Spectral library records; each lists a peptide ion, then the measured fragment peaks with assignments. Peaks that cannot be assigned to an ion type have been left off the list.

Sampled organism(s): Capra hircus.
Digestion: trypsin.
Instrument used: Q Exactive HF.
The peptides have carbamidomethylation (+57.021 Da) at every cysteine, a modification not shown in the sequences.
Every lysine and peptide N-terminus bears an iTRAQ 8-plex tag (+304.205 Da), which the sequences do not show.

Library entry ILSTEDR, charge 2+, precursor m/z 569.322
102.0551 7 imm. E
112.0870 12 imm. R-NH3
158.0927 20 y1-NH3
161.0930 2 int ST-CO
171.0768 4 int ST-H2O
175.1191 100 y1
189.0877 5 int ST
201.1243 3 int LS
203.1035 2 int TE-CO
213.0867 2 int TE-H2O
231.0989 5 int TE
273.1196 17 y2-NH3
290.1462 47 y2
328.1139 2 int TED-H2O
346.1248 5 int TED
390.2990 7 a1
402.1635 5 y3-NH3
418.2934 34 b1
419.1928 6 y3
433.1584 4 int STED
503.2100 5 y4-NH3
520.2369 9 y4
531.3783 9 b2
560.3176 2 precursor-H2O++
589.2581 2 y5-H2O
590.2413 6 y5-NH3
600.3990 3 b3-H2O
607.2680 35 y5
618.4120 3 b3
701.4437 3 b4-H2O
702.3395 6 y6-H2O
703.3271 6 y6-NH3
720.3521 53 y6
963.5330 2 b6
Match probability: 0.99

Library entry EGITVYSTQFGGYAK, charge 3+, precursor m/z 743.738
101.0713 16 imm. Q
102.0552 2 imm. E
136.0757 100 imm. Y
161.0925 3 int ST-CO
171.0769 8 int ST-H2O
189.0878 7 int ST
205.0971 7 int FG
230.1137 6 int TQ
262.1184 4 int FGG
305.2097 9 tag ion
406.2568 3 a1
434.2510 25 b1
451.3136 35 y1
491.2717 24 b2
522.3501 36 y2
576.3616 14 a3
604.3554 33 b3
677.4102 2 a4
685.4162 8 y3
687.3936 48 b4-H2O
705.4037 54 b4
776.4767 9 a5
786.4625 21 b5-H2O
799.4561 27 y5
804.4724 57 b5
939.5432 4 a6
946.5271 12 y6
967.5343 22 b6
1036.5652 9 b7-H2O
1054.5730 6 b7
1137.6122 3 b8-H2O
1283.6770 3 b9
Match probability: 0.99

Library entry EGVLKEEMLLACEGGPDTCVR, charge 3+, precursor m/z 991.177
175.1191 65 y1
305.2108 29 tag ion
434.2507 100 b1
491.2672 26 b2
535.2647 89 y4
590.3385 33 b3
632.8964 33 b6++
697.4029 70 b7++
762.9235 53 b8++
861.3844 54 y8
1150.4512 28 y10
1151.4629 37 y10 13C
1221.4921 29 y11
1334.6078 22 y12
Match probability: 0.99